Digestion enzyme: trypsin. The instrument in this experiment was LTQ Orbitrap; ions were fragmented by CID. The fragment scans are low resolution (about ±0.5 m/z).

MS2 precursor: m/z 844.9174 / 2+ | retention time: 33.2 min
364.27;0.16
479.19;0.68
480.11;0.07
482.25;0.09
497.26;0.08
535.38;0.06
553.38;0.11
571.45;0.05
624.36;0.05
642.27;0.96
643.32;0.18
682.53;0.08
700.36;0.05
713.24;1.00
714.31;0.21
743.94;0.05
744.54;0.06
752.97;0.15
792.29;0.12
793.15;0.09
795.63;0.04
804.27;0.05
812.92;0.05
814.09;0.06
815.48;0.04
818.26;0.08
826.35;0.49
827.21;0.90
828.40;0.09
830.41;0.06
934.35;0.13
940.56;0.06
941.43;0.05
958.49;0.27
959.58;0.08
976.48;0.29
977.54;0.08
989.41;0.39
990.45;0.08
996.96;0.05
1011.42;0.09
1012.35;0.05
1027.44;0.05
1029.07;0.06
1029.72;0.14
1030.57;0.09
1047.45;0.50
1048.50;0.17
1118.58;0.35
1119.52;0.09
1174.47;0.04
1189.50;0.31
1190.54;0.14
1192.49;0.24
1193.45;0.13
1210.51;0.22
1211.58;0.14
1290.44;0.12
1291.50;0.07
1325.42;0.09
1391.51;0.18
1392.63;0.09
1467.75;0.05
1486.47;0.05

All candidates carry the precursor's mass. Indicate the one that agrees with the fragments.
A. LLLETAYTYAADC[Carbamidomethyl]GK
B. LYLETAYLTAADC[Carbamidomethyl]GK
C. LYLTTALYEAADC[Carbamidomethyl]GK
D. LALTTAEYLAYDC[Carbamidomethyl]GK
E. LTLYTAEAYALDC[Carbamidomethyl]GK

Final answer: D, LALTTAEYLAYDC[Carbamidomethyl]GK. The b and y ions that match come to 7 for A, 5 for B, 4 for C, 17 for D and 6 for E.

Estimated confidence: very high, 99%
Ions assigned: y6 713.24, y5 642.27, y4 479.19, b10 1047.45, y7 826.35, y8 989.41, y9 1118.58, y10 1189.50, b9 976.48, b9-H2O 958.49, b11 1210.51, y6 iso1 714.31, y5 iso1 643.32, y12 1391.51, b10 iso1 1048.50, y3 364.27, y13++ 752.97, y10 iso1 1190.54, b11 iso1 1211.58, y11 1290.44, b6-H2O 553.38, y9 iso1 1119.52, b5-H2O 482.25, y12 iso1 1392.63, y8 iso1 990.45, b9 iso1 977.54, b9-H2O iso1 959.58, y4 iso1 480.11, y11 iso1 1291.50, b7 700.36, y13-H2O++ 743.94, b6 571.45, y5-H2O 624.36, b13-H2O 1467.75